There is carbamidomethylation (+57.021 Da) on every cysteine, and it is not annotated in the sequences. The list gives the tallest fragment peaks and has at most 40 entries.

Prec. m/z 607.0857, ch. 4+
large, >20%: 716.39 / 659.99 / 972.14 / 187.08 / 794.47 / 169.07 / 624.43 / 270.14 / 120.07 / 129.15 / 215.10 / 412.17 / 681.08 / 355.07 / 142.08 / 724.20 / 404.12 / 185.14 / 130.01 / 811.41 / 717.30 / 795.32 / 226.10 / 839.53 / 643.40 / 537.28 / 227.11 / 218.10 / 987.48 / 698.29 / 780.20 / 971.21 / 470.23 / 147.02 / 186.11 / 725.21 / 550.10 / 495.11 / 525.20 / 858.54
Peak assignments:
147.02	y1 +K
412.17	y3 +HK
525.20	y4 +L
839.53	y7 +NSL
624.43	y10²⁺ +NFF
659.99	y11²⁺ +A
716.39	y12²⁺ +L
215.10	b2 +LT
129.15	y1-H2O
187.08	a2
120.07	imm(F)
Potential peptides:
#1 LTPATPGAEGVLANFFNSLLHKK - near certain, 99%
Mods: none
Molecular formula: C112H177N29O31
Calculated mass: 2424.3165 Da
Precursor mass error: -1.2 ppm
Share of listed intensity explained: 38%
Cleavages seen: 8 of 22
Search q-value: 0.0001
From protein: Dynein light intermediate chain (Dlic, Q9VZ20)

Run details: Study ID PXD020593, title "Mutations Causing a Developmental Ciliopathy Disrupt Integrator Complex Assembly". Species listed for the study: Drosophila melanogaster and Homo sapiens. Conditions of this sample: strain: S2. Protease: trypsin. The mass spectrometer used for acquisition was Orbitrap Fusion. Expect fragment mass errors of up to 0.5 m/z.